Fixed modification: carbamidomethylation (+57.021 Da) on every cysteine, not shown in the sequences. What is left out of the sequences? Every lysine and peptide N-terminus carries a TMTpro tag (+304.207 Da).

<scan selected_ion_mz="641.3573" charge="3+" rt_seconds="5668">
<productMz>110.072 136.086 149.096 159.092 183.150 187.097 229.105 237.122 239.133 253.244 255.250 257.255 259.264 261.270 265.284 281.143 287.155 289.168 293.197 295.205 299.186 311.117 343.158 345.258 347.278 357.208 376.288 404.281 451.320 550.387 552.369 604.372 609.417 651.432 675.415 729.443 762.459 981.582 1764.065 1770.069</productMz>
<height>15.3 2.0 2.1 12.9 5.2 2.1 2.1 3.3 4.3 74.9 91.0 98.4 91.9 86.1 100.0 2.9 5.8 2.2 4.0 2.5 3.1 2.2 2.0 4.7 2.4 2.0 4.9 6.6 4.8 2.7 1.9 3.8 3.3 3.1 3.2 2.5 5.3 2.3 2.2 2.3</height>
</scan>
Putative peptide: WLASAADDHTVK
How sure: fairly confident
Chemical formula: C74[13C]14H138N18[15N]4O25 | Calculated mass: 1921.0555 Da | Explained intensity: 8% | Neutral mass: 1921.050 Da
Assignments: {"110.072": "Imm-H", "159.092": "Imm-W", "451.320": "y1", "550.387": "y2", "604.372": "b2", "651.432": "y3", "675.415": "b3", "762.459": "b4"}

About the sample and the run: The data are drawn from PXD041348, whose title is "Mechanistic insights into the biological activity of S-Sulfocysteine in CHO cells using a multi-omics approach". Origin (species): Cricetulus griseus. Sample details: run type: fraction series; strain: CHO-K1 GS; material: cells; extract: tryptic peptides, high pH reversed-phase fraction; fraction: fraction 3. Protein digestion was performed with trypsin. Source instrument: timsTOF Pro.